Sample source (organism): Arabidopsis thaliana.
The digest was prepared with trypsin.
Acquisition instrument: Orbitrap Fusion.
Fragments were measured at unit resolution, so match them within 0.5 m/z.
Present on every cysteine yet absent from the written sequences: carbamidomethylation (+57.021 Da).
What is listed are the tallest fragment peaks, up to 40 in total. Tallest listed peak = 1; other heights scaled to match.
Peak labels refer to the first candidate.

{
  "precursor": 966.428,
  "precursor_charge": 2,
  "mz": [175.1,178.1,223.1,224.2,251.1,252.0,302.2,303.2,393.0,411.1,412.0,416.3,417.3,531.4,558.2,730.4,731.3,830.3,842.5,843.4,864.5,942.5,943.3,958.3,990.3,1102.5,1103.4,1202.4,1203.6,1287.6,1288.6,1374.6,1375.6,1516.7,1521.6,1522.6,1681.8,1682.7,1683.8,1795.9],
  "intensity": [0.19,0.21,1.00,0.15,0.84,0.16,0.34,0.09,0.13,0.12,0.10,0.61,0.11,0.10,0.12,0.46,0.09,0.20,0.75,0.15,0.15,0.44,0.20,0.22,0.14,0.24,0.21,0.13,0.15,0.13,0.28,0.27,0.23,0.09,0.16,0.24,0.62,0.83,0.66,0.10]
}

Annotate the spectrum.
| m/z | ion |
|---|---|
| 175.1 | y1 |
| 303.2 | y2 |
| 416.3 | y3 |
| 531.4 | y4 |
| 730.4 | y6 |
| 942.5 | y8 |
| 1102.5 | y9 |
| 1287.6 | y11 |
| 1374.6 | y12 |
| 1521.6 | y13 |
| 1681.8 | y14 |
| 251.1 | b2 |
| 411.1 | b3 |
| 558.2 | b4 |
| 830.3 | b7 |
| 990.3 | b8 |
| 1202.4 | b10 |
| 1516.7 | b13 |
| 393.0 | b3-H2O |
| 223.1 | a2 |
| 417.3 | y3 isotope |
| 731.3 | y6 isotope |
| 943.3 | y8 isotope |
| 1375.6 | y12 isotope |

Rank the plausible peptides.
HICFSGQCPDQADLQR
Estimated confidence: 0.99
Could also be: nothing close

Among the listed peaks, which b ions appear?
b2, b3, b4, b7, b8, b10 and b13.

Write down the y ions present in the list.
y1, y2, y3, y4, y6, y8, y9, y11, y12, y13 and y14.